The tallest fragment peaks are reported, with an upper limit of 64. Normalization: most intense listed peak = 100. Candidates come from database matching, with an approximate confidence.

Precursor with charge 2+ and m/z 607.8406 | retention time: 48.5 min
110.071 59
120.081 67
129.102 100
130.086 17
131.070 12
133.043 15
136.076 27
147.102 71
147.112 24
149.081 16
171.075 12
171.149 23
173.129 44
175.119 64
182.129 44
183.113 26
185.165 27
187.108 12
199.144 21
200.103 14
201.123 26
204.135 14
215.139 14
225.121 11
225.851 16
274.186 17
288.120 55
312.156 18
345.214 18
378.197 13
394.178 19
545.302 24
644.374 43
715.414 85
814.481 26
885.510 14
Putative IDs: {"LSEAVAVNNLGK": 0.99}
Chemical formula: C52H91N15O18; Mass error: -0.0 ppm; Bond coverage: 8 of 11; Precursor neutral mass: 1213.667 Da; Order not shown by the fragments: L1-S2, N8-L10
Marked peaks:
110.071 59 ?
120.081 67 ?
129.102 100 y1-18
130.086 17 y1-17
131.070 12 ?
133.043 15 ?
136.076 27 ?
147.102 71 ?
147.112 24 y1
149.081 16 ?
171.075 12 ?
171.149 23 ?
173.129 44 a2
175.119 64 ?
182.129 44 ?
183.113 26 b2-18
185.165 27 ?
187.108 12 y2-17
199.144 21 ?
200.103 14 ?
201.123 26 b2
204.135 14 y2
215.139 14 ?
225.121 11 ?
225.851 16 ?
274.186 17 ?
288.120 55 int SEA
312.156 18 b3-18
345.214 18 ?
378.197 13 ?
394.178 19 ?
545.302 24 y5
644.374 43 y6
715.414 85 y7
814.481 26 y8
885.510 14 y9

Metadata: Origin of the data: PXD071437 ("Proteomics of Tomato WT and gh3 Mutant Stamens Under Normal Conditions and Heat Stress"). The sample was obtained from Solanum lycopersicum. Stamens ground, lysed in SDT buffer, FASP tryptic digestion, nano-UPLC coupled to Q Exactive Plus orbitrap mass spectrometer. Recorded for this sample: strain: Micro-Tom; material: stamens from 10 mm floral buds. Enzyme used for proteolysis: trypsin.